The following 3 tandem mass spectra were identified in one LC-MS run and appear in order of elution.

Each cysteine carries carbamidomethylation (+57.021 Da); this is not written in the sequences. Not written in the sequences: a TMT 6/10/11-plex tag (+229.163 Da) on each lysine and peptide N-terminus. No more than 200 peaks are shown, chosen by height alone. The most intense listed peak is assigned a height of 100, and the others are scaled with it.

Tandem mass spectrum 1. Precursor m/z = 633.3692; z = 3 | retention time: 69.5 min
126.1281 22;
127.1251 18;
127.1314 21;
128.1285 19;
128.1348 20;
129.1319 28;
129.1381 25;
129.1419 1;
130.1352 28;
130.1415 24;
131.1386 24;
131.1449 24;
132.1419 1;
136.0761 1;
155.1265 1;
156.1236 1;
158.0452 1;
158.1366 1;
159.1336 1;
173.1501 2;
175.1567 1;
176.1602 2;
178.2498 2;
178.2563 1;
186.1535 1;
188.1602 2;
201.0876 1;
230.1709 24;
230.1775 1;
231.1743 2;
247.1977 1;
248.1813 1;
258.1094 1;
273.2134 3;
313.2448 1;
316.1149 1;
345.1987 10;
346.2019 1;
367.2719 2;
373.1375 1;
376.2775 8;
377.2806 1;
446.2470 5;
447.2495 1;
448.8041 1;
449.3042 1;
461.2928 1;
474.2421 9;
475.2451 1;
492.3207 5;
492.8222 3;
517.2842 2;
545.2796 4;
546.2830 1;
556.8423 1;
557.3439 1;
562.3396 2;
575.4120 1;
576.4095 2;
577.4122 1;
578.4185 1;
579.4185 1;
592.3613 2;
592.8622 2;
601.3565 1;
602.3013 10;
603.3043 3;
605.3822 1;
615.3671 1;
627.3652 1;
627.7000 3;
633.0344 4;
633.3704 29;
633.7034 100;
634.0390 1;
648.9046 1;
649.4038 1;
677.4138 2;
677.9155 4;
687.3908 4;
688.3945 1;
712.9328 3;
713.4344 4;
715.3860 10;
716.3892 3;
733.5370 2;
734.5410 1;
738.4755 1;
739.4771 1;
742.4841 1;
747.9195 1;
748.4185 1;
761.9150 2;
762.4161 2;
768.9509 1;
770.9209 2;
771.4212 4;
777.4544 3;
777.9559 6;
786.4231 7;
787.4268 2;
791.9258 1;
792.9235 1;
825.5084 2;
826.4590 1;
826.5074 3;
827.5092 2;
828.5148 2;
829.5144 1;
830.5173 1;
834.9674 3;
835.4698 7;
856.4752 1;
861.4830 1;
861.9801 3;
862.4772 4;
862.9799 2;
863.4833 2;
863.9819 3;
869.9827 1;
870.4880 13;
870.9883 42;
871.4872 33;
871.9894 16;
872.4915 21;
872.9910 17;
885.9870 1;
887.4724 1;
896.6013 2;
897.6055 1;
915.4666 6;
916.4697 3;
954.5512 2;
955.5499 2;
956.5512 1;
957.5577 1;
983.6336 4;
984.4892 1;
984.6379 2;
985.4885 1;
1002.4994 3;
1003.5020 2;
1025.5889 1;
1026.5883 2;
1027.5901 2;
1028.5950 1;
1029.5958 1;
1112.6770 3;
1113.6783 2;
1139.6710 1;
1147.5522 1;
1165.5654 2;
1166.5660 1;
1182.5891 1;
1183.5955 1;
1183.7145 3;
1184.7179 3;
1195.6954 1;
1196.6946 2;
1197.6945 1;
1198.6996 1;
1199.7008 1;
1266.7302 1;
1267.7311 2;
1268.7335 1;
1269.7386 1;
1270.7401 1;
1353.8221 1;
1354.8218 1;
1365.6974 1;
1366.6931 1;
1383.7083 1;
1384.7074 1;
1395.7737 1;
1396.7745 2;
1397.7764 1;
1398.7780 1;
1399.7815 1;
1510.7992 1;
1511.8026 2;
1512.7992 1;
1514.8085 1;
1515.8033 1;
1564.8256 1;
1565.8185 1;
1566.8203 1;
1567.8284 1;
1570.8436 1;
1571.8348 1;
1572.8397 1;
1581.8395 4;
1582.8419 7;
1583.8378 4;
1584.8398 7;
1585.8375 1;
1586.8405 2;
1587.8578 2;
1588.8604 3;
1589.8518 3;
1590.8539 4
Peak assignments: reporter = 126.1281, reporter = 127.1251, reporter = 127.1314, reporter = 128.1285, reporter = 128.1348, reporter = 129.1319, reporter = 129.1381, reporter = 129.1419, reporter = 130.1352, reporter = 130.1415, reporter = 131.1386, reporter = 131.1449, reporter M+1 = 132.1419, imm(Y) = 136.0761, tag ion = 230.1709, tag ion M+1 = 231.1743, int(EAG) = 258.1094, b1 = 345.1987, b1 M+1 = 346.2019, y2^2 = 367.2719, y1 = 376.2775, y1 M+1 = 377.2806, a2 = 446.2470, a2 M+1 = 447.2495, y3^2 = 448.8041, y3^2 M+1 = 449.3042, b2 = 474.2421, b2 M+1 = 475.2451, y4^2 = 492.3207, y4^2 M+1 = 492.8222, a3 = 517.2842, b3 = 545.2796, b3 M+1 = 546.2830, y5^2 = 556.8423, y5^2 M+1 = 557.3439, y6^2 = 592.3613, y6^2 M+1 = 592.8622, b4 = 602.3013, b4 M+1 = 603.3043, prec-H2O^3 = 627.3652, prec-NH3^3 = 627.7000, prec^3 = 633.3704, y7^2 = 648.9046, y7^2 M+1 = 649.4038, y8^2 = 677.4138, y8^2 M+1 = 677.9155, a5 = 687.3908, a5 M+1 = 688.3945, y9^2 = 712.9328, y9^2 M+1 = 713.4344, b5 = 715.3860, b5 M+1 = 716.3892, y2 = 733.5370, y2 M+1 = 734.5410, b10^2 = 761.9150, b10^2 M+1 = 762.4161, y10^2 = 777.4544, b6 = 786.4231, b6 M+1 = 787.4268, a7 = 887.4724, y3 = 896.6013, y3 M+1 = 897.6055, b7 = 915.4666, b7 M+1 = 916.4697, y4 = 983.6336, b8-H2O = 984.4892, y4 M+1 = 984.6379, b8-H2O M+1 = 985.4885, b8 = 1002.4994, b8 M+1 = 1003.5020, y5 = 1112.6770, y5 M+1 = 1113.6783, b9-H2O = 1147.5522, b9 = 1165.5654, b9 M+1 = 1166.5660, y6 = 1183.7145, y6 M+1 = 1184.7179, y8 = 1353.8221, y8 M+1 = 1354.8218
Top candidate: DEAGLAESYKK - 0.99

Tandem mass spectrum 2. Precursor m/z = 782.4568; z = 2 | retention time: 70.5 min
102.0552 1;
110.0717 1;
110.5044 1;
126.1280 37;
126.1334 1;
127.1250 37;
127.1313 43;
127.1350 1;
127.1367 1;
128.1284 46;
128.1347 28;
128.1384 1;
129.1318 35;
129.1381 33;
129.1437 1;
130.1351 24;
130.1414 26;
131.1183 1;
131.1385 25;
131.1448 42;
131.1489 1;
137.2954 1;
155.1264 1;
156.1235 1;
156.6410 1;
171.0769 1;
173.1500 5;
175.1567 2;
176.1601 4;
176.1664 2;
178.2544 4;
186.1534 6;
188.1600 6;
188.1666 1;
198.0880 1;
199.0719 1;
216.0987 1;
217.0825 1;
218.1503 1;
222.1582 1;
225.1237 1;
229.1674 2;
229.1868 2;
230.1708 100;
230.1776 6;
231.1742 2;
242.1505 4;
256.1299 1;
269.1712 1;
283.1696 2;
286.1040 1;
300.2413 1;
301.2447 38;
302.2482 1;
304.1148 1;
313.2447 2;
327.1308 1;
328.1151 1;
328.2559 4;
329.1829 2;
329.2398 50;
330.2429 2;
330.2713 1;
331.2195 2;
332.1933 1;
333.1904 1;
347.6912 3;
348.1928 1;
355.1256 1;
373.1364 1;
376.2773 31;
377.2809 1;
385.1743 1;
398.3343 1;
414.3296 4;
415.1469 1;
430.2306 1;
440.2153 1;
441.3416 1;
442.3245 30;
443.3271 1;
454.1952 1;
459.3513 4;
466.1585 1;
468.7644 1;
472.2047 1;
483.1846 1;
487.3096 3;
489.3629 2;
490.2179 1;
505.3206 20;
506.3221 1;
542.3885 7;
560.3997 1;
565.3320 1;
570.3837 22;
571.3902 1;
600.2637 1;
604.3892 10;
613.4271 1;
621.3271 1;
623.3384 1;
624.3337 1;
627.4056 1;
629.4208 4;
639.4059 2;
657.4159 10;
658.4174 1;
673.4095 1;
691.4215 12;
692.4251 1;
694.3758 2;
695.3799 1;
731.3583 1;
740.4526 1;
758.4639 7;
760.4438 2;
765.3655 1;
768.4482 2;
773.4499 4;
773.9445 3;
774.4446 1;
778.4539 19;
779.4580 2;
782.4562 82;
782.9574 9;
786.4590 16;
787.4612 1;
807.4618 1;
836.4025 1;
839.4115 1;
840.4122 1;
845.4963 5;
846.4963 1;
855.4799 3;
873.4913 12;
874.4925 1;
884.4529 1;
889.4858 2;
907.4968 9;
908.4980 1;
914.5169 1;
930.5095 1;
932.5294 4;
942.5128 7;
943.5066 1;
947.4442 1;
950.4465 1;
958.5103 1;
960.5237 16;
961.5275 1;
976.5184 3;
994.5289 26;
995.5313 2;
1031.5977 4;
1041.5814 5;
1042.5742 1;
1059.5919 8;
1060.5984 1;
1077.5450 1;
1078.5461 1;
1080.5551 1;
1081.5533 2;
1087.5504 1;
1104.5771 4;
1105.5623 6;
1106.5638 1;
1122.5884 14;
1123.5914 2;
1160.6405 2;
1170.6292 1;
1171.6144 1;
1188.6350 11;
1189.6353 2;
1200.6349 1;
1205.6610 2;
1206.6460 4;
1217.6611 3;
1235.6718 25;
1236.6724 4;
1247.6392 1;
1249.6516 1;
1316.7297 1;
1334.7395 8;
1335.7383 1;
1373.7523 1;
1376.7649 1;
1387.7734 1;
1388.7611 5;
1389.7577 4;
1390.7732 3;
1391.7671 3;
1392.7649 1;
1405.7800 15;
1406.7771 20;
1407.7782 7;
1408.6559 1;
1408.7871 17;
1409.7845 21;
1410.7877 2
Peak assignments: imm(E) = 102.0552, reporter = 126.1280, reporter = 126.1334, reporter = 127.1250, reporter = 127.1313, reporter = 127.1350, reporter = 127.1367, reporter = 128.1284, reporter = 128.1347, reporter = 128.1384, reporter = 129.1318, reporter = 129.1381, reporter = 129.1437, reporter = 130.1351, reporter = 130.1414, reporter = 131.1385, reporter = 131.1448, reporter = 131.1489, int(QS-H2O) = 198.0880, int(SE-H2O) = 199.0719, int(QS) = 216.0987, int(SE) = 217.0825, tag ion = 230.1708, tag ion M+1 = 231.1742, int(LQ) = 242.1505, int(SES-H2O) = 286.1040, a1 = 301.2447, a1 M+1 = 302.2482, int(SES) = 304.1148, int(LQS) = 329.1829, b1 = 329.2398, b1 M+1 = 330.2429, y1 = 376.2773, y1 M+1 = 377.2809, a2 = 414.3296, b2 = 442.3245, b2 M+1 = 443.3271, y2-H2O = 487.3096, y2 = 505.3206, y2 M+1 = 506.3221, a3 = 542.3885, b3 = 570.3837, b3 M+1 = 571.3902, y3 = 604.3892, a4 = 629.4208, b4-H2O = 639.4059, b4 = 657.4159, b4 M+1 = 658.4174, y4-H2O = 673.4095, y4 = 691.4215, y4 M+1 = 692.4251, a5 = 758.4639, y5-H2O = 760.4438, b5-H2O = 768.4482, prec-H2O^2 = 773.4499, prec-H2O^2 M+1 = 773.9445, prec-H2O^2 M+2 = 774.4446, y5 = 778.4539, y5 M+1 = 779.4580, prec^2 = 782.4562, prec^2 M+1 = 782.9574, b5 = 786.4590, b5 M+1 = 787.4612, a6 = 845.4963, a6 M+1 = 846.4963, b6-H2O = 855.4799, b6 = 873.4913, b6 M+1 = 874.4925, y6-H2O = 889.4858, y6 = 907.4968, y6 M+1 = 908.4980, a7 = 932.5294, b7-H2O = 942.5128, b7 = 960.5237, b7 M+1 = 961.5275, y7-H2O = 976.5184, y7 = 994.5289, y7 M+1 = 995.5313, a8 = 1031.5977, b8-H2O = 1041.5814, b8 = 1059.5919, b8 M+1 = 1060.5984, y8-H2O = 1104.5771, y8-NH3 = 1105.5623, y8-NH3 M+1 = 1106.5638, y8 = 1122.5884, y8 M+1 = 1123.5914, a9 = 1160.6405, b9-H2O = 1170.6292, b9-NH3 = 1171.6144, b9 = 1188.6350, b9 M+1 = 1189.6353, y9-H2O = 1217.6611, y9 = 1235.6718, y9 M+1 = 1236.6724
Top candidate: VLQSESSVEK - 0.99

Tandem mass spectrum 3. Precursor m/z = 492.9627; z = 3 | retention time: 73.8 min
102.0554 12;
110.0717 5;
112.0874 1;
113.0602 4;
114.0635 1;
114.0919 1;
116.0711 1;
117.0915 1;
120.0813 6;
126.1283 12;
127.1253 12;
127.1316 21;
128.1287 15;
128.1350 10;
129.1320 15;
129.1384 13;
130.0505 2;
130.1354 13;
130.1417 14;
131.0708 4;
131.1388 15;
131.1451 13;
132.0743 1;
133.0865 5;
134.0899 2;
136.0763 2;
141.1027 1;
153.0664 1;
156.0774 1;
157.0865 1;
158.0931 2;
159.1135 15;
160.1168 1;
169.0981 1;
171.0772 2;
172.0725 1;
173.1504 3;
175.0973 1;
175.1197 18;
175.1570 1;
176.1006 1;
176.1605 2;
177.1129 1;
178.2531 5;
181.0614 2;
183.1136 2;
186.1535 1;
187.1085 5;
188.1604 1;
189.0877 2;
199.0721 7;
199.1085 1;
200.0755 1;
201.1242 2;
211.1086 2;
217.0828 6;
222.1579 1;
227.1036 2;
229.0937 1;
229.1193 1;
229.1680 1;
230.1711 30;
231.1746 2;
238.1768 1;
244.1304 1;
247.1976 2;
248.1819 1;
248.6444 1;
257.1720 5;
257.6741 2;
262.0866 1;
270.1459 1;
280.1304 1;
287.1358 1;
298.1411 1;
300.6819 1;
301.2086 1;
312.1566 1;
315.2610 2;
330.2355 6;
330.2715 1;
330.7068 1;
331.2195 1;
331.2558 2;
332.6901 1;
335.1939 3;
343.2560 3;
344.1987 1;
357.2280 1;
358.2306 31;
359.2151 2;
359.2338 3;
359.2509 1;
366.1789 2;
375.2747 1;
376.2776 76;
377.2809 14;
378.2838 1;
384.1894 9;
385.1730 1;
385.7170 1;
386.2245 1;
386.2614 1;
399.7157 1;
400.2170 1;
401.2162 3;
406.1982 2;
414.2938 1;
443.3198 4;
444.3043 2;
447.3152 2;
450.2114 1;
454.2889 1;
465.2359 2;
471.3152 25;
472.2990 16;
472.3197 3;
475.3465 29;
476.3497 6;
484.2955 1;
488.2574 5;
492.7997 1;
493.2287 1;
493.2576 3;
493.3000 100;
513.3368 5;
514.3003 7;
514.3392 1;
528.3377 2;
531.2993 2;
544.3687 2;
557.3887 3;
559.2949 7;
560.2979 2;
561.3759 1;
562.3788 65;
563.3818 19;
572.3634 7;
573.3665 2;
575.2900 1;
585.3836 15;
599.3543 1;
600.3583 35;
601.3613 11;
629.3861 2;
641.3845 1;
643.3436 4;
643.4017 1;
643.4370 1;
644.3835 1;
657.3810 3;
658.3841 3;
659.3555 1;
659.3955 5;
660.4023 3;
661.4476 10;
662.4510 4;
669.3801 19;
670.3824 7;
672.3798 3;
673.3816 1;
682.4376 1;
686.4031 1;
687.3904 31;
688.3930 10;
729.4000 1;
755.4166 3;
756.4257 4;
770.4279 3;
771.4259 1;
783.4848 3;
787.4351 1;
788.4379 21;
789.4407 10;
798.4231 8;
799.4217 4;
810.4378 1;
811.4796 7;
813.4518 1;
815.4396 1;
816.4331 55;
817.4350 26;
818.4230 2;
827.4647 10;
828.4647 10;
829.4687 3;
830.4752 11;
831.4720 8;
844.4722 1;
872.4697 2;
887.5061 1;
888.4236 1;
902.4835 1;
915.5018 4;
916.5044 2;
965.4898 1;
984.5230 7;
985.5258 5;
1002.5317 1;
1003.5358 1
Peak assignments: imm(E) = 102.0554, reporter = 126.1283, reporter = 127.1253, reporter = 127.1316, reporter = 128.1287, reporter = 128.1350, reporter = 129.1320, reporter = 129.1384, reporter = 130.1354, reporter = 130.1417, reporter = 131.1388, reporter = 131.1451, int(VS-CO) = 159.1135, int(VS-CO) M+1 = 160.1168, int(VS-H2O) = 169.0981, int(VS) = 187.1085, int(ES-CO) = 189.0877, int(ES-H2O) = 199.0721, int(ES-H2O) M+1 = 200.0755, int(EV-CO) = 201.1242, int(EV-H2O) = 211.1086, int(ES) = 217.0828, int(EV) = 229.1193, tag ion = 230.1711, tag ion M+1 = 231.1746, y2^2 = 238.1768, a1 = 330.2355, b1 = 358.2306, b1 M+1 = 359.2338, y1-NH3 = 359.2509, y1 = 376.2776, y1 M+1 = 377.2809, y1 M+2 = 378.2838, a2 = 443.3198, b2-NH3 = 454.2889, b2 = 471.3152, b2 M+1 = 472.3197, y2 = 475.3465, y2 M+1 = 476.3497, y3-H2O = 544.3687, y3 = 562.3788, y3 M+1 = 563.3818, a3 = 572.3634, a3 M+1 = 573.3665, b3 = 600.3583, b3 M+1 = 601.3613, y4-H2O = 643.4370, a4 = 659.3955, a4 M+1 = 660.4023, y4 = 661.4476, y4 M+1 = 662.4510, b4-H2O = 669.3801, b4-H2O M+1 = 670.3824, b4 = 687.3904, b4 M+1 = 688.3930, a5 = 788.4379, a5 M+1 = 789.4407, b5-H2O = 798.4231, b5-H2O M+1 = 799.4217, b5 = 816.4331, b5 M+1 = 817.4350, a6 = 887.5061, b6 = 915.5018, b6 M+1 = 916.5044, b7-H2O = 984.5230, b7-H2O M+1 = 985.5258, b7 = 1002.5317, b7 M+1 = 1003.5358
Top candidate: QLESEVSVK - 0.99

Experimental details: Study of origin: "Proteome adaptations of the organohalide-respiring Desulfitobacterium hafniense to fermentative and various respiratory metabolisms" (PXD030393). Sample organism: Desulfitobacterium hafniense DCB-2. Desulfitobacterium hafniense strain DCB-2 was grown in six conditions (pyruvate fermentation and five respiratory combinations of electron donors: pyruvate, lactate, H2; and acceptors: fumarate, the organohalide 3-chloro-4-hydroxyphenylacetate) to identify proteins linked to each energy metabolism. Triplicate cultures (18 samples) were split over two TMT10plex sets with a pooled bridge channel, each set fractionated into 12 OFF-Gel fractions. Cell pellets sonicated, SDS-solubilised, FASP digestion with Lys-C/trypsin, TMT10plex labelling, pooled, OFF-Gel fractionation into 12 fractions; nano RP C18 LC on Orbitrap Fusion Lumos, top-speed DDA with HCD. Recorded for this sample: strain: DCB-2; material: cells; extract: OFF-Gel peptide fraction; fraction: 02. Proteins were subjected to digestion with trypsin. How were the spectra acquired? On Orbitrap Fusion Lumos, using HCD.